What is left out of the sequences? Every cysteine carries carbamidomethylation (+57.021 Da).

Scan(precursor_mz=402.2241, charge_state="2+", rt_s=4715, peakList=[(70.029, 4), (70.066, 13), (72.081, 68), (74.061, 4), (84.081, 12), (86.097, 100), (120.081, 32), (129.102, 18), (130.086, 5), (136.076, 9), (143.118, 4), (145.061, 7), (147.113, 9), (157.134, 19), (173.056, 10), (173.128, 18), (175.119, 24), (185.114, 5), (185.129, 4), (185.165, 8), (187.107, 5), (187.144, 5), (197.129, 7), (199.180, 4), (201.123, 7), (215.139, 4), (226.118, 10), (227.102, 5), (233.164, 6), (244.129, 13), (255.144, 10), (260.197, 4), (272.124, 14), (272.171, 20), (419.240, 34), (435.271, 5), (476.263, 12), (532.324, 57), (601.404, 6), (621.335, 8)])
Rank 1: N[+0.9840]GVLFPR [75%]; else GDVFIPR [25%]
Measured neutral mass: 802.434 Da
Interpreted peaks, assuming the first: 70.066 imm(P), 72.081 imm(V), 86.097 imm(L/I), 120.081 imm(F), 145.061 a2, 173.056 b2, 175.119 y1, 244.129 a3, 255.144 y2-NH3, 272.124 b3, 272.171 y2, 419.240 y3, 532.324 y4

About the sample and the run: Protease for the digest: trypsin.